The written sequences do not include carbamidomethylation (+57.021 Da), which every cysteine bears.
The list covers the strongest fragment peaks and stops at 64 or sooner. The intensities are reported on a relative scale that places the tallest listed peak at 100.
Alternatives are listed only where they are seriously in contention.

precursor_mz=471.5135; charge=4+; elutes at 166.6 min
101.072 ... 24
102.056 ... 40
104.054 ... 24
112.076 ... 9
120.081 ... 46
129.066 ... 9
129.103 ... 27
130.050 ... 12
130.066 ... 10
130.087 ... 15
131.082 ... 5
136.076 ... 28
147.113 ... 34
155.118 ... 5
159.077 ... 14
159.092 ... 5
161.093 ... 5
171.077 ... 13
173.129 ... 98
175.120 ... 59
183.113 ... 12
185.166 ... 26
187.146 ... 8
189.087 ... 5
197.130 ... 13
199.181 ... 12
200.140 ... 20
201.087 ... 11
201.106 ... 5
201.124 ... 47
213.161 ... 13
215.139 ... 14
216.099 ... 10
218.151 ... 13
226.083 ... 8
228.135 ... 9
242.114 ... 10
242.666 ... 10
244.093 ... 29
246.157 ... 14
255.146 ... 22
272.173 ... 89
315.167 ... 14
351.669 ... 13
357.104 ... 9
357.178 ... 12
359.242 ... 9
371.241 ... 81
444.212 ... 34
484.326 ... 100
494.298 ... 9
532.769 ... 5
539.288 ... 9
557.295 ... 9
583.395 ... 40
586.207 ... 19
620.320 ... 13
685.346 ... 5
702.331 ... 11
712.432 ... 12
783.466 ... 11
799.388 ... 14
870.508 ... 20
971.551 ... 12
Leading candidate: TVNELQNLTSAEVIVPR
Confidence in the match: confident
Next best: none close
Mods: none
Calculated mass: 1882.0160 Da
Share of listed intensity explained: 71%
Protein's organism: Homo sapiens
Precursor neutral mass: 1882.025 Da
Order not shown by the fragments: T1-V2, Q6-L8, S10-A11
Matched peaks:
101.072 ... 24 "immonium Q"
102.056 ... 40 "immonium E"
104.054 ... 24 "?"
112.076 ... 9 "?"
120.081 ... 46 "?"
129.066 ... 9 "?"
129.103 ... 27 "?"
130.050 ... 12 "?"
130.066 ... 10 "?"
130.087 ... 15 "?"
131.082 ... 5 "int SA-CO"
136.076 ... 28 "?"
147.113 ... 34 "?"
155.118 ... 5 "?"
159.077 ... 14 "int SA"
159.092 ... 5 "?"
161.093 ... 5 "int TS-CO"
171.077 ... 13 "int TS-H2O"
173.129 ... 98 "a2"
175.120 ... 59 "y1"
183.113 ... 12 "b2-H2O"
185.166 ... 26 "int VI-CO"
187.146 ... 8 "int LT-CO"
189.087 ... 5 "int TS"
197.130 ... 13 "int VP"
199.181 ... 12 "?"
200.140 ... 20 "int NL-CO"
201.087 ... 11 "int AE"
201.106 ... 5 "?"
201.124 ... 47 "b2"
213.161 ... 13 "int VI"
215.139 ... 14 "int LT"
216.099 ... 10 "int NE-CO"
218.151 ... 13 "?"
226.083 ... 8 "int NE-H2O"
228.135 ... 9 "int NL"
242.114 ... 10 "?"
242.666 ... 10 "y4²⁺"
244.093 ... 29 "int NE"
246.157 ... 14 "?"
255.146 ... 22 "y2-NH3"
272.173 ... 89 "y2"
315.167 ... 14 "b3"
351.669 ... 13 "?"
357.104 ... 9 "?"
357.178 ... 12 "int NEL"
359.242 ... 9 "?"
371.241 ... 81 "y3"
444.212 ... 34 "b4"
484.326 ... 100 "y4"
494.298 ... 9 "?"
532.769 ... 5 "?"
539.288 ... 9 "b5-H2O"
557.295 ... 9 "b5"
583.395 ... 40 "y5"
586.207 ... 19 "?"
620.320 ... 13 "?"
685.346 ... 5 "?"
702.331 ... 11 "?"
712.432 ... 12 "y6"
783.466 ... 11 "?"
799.388 ... 14 "?"
870.508 ... 20 "y8"
971.551 ... 12 "y9"

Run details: Taxonomy: Homo sapiens. The sample: material: colorectal tissue, microdissected cells (FFPE); clinical group: adenoma. Enzymatic digestion was performed using trypsin. Fragmentation | HCD.